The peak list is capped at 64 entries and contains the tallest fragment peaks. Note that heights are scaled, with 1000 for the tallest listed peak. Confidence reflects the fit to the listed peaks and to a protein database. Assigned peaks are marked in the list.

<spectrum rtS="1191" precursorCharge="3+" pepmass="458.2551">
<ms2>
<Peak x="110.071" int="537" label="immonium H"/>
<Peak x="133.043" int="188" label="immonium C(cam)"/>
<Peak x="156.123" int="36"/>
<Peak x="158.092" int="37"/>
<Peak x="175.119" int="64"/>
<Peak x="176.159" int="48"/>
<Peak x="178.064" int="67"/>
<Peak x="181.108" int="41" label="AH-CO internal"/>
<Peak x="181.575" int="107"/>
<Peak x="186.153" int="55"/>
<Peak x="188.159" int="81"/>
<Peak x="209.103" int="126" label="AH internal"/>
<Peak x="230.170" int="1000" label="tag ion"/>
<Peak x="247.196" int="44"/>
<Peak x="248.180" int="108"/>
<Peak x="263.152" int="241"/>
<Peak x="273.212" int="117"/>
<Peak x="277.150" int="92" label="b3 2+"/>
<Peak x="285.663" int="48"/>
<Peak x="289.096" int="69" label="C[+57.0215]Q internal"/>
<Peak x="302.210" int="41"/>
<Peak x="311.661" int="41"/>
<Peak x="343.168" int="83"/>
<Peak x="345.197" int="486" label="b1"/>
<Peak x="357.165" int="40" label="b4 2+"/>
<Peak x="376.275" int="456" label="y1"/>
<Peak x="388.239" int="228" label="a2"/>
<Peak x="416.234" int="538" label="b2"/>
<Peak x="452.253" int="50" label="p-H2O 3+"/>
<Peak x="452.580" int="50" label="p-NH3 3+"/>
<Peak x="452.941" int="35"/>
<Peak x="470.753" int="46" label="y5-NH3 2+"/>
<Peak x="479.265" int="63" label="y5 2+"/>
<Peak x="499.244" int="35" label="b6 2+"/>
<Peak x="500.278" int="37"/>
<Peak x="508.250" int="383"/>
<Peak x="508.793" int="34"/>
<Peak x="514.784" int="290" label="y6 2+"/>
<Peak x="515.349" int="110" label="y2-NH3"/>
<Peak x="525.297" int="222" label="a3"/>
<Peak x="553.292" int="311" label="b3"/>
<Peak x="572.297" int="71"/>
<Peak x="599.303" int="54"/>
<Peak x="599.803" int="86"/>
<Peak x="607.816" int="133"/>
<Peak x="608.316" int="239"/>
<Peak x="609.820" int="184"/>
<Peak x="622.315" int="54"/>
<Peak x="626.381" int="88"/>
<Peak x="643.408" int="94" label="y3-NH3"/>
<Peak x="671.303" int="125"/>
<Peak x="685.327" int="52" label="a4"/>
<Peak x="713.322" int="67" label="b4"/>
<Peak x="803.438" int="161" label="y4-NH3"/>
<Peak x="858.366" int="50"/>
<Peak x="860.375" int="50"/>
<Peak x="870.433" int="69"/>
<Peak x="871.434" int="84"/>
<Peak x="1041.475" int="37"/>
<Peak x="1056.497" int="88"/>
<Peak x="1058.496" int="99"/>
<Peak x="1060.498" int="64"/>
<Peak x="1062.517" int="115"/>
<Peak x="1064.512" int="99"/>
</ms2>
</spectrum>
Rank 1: [+229.1629]-DAHC[+57.0215]QRK[+229.1629] - 99%
Modified residues: a TMT 6/10/11-plex tag on the N-terminus, carbamidomethylation on C4 and a TMT 6/10/11-plex tag on K7 | Bonds covered: 5 of 6 | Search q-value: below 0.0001 | Source protein: Serine/threonine-protein kinase MRCK alpha (Cdc42bpa, Q3UU96) | Species: Mus musculus | Measured neutral mass: 1371.743 Da | Residues the ladder does not order: Q5-R6

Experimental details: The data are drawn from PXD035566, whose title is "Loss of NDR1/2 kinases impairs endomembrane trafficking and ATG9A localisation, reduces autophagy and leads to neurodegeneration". Sample origin: Mus musculus. Conditions of this sample: strain: C57BL/6J background; material: hippocampus; time: postnatal day 20; extract: total proteome (phospho-enrichment flow-through), high-pH reversed-phase fraction; tmt mix: 5 control and 5 Ndr1/2 double knockout hippocampi; fraction: high-pH fraction 4. Proteins were cut into peptides with trypsin. Fragmentation was carried out by HCD, with Orbitrap Eclipse as the instrument.